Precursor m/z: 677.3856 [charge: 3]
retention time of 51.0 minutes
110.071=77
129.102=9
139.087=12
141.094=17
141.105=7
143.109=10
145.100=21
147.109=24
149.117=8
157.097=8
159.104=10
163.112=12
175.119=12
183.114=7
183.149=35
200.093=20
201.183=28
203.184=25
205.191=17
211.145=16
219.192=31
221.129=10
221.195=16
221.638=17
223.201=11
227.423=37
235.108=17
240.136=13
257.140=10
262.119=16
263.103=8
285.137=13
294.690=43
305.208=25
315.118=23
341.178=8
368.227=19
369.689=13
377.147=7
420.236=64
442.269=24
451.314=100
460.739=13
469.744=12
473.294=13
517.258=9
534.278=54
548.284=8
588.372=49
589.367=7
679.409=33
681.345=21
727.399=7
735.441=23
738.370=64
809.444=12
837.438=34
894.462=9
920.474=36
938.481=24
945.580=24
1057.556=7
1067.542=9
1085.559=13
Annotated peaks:
* 451.314 = y(1)
* 588.372 = y(2)
* 294.690 = y(2)++
* 735.441 = y(3)
* 368.227 = y(3)++
* 945.580 = y(5)
* 473.294 = y(5)++
* 420.236 = b(1)
* 534.278 = b(2)
* 681.345 = b(3)
* 738.370 = b(4)
* 837.438 = b(5)
* 938.481 = b(6)
* 1085.559 = b(7)
* 517.258 = b(2)-NH3
* 920.474 = b(6)-H2O
* 1067.542 = b(7)-H2O
* 809.444 = a(5)
* 1057.556 = a(7)
* 129.102 = GV-CO internal
* 157.097 = GV internal
* 183.149 = PI-CO internal
* 211.145 = PI internal
* 262.119 = NF internal
* 110.071 = immonium H
Call: [iTRAQ8plex]-N[Deamidated]NFGVTFPIFHK[iTRAQ8plex]
Confidence in the match: 90%
Modifications: an iTRAQ 8-plex tag on the N-terminus, deamidation on N1 and an iTRAQ 8-plex tag on K12; Chemical formula: C83[13C]14H144N22[15N]2O23; Calculated monoisotopic mass: 2029.1247 Da; Explained intensity: 56%; Bonds covered: 10 of 11; Taxon: Capra hircus

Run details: Sampled organism(s): Capra hircus. The sample: strain: Anhui white goat; material: ovary; itraq mix: prepubertal and pubertal ovaries. Protease for the digest: trypsin. Analysis was carried out on Q Exactive HF.